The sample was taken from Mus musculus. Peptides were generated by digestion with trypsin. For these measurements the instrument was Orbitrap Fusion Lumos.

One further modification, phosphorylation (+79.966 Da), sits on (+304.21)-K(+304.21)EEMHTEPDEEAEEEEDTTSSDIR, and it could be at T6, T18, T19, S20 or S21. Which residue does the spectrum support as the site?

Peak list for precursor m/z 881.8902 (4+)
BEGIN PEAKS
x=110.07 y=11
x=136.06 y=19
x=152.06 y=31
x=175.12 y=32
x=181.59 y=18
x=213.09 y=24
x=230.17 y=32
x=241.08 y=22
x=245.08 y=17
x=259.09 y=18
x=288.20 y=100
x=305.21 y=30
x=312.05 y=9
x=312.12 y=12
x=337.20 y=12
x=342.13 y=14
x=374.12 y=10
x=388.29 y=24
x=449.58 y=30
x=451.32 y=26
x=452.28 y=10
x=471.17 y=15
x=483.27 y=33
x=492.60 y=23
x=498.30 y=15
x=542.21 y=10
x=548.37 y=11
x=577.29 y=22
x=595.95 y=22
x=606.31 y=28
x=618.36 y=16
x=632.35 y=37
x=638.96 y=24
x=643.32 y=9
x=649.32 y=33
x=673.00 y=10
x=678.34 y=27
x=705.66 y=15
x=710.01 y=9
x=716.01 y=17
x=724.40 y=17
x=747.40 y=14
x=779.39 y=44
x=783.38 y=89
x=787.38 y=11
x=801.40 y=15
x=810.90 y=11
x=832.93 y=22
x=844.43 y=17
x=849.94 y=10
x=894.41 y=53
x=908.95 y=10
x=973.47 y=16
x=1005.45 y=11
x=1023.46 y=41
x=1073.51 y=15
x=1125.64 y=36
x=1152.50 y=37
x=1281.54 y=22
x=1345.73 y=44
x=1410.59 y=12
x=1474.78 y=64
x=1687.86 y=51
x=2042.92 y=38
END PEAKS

y7 at 779.39, y8 at 894.41 and y9 at 1023.46 can be explained by T6 but not by T18. Checked against y7 at 779.39, y8 at 894.41 and y9 at 1023.46: T6 fits, no fit for T19. When tested against y7 at 779.39, y8 at 894.41 and y9 at 1023.46, the placement at T6 holds and the placement at S20 does not. The modification is located at T6, i.e. (+304.21)-K(+304.21)EEMHT(+79.97)EPDEEAEEEEDTTSSDIR.

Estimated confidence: 99%
Fragment matches: {"immonium H": 110.07, "y1": 175.12, "internal PD": 213.09, "internal EE-H2O": 241.08, "internal DE": 245.08, "internal EE": 259.09, "y2": 288.20, "cleaved tag": 305.21, "internal EPD": 342.13, "internal DEE": 374.12, "internal EPDE": 471.17, "b3^2": 498.30, "internal PDEEA": 542.21, "y5": 577.29, "b9^3": 595.95, "b5^2": 632.35, "b10^3": 638.96, "y6": 678.34, "b12^3": 705.66, "y7": 779.39, "b7^2": 787.38, "b9-H3PO4^2": 844.43, "y8": 894.41, "b10-H3PO4^2": 908.95, "b11-H3PO4^2": 973.47, "y9-H2O": 1005.45, "y9": 1023.46, "b13-H3PO4^2": 1073.51, "y10": 1152.50, "y11": 1281.54, "y12": 1410.59, "b9-H3PO4": 1687.86}